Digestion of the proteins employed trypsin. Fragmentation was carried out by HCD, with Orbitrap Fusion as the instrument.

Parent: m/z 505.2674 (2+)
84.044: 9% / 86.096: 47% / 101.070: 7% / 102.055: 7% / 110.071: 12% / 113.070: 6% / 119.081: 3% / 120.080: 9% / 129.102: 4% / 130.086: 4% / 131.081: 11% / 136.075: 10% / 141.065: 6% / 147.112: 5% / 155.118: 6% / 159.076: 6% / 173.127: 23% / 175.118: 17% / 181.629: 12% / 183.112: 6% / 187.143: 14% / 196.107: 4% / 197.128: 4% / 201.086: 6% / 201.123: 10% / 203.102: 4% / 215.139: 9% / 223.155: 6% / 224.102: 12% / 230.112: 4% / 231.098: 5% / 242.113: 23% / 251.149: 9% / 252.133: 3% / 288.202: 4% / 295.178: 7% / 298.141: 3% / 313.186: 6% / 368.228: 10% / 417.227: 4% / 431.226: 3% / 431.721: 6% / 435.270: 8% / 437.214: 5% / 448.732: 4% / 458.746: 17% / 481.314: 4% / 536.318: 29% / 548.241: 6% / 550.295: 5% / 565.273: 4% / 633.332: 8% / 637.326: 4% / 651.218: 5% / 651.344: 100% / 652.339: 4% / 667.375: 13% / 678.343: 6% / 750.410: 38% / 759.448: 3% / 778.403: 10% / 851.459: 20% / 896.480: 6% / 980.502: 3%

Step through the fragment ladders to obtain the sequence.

For the precursor at m/z 505.2674 in charge state 2+, the neutral mass is 1008.520 Da.

We read the y series from the C-terminus, starting from water plus a proton (19.018):
y1 175.118: +156.100 = R
y2 288.202: +113.084 = L/I
y3 435.270: +147.068 = F
y4 536.318: +101.048 = T
y5 651.344: +115.026 = D
y6 750.410: +99.066 = V
y7 851.459: +101.049 = T
The whole peptide (MH+) lies 158.07 above the last y ion, matching a gap (could be A + S, or G + T, in either order)

Reading, N- to C-terminus: {158.07}TVDTFLR (unresolved stretches are given as masses). Read L as L or I.

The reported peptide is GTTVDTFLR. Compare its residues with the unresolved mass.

GT accounts for the 158.07 gap (calc. 158.069).
The peptide's calculated mass is 1008.524 Da.

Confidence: very high, 99%
Identified fragments:
86.096  immonium L/I
120.080  immonium F
131.081  a2
141.065  b2-H2O
159.076  b2
173.127  internal TV-CO
175.118  y1
183.112  internal TV-H2O
201.123  internal TV
203.102  internal TT
242.113  b3-H2O
288.202  y2
417.227  y7-H2O++
435.270  y3
536.318  y4
633.332  y5-H2O
651.344  y5
750.410  y6
851.459  y7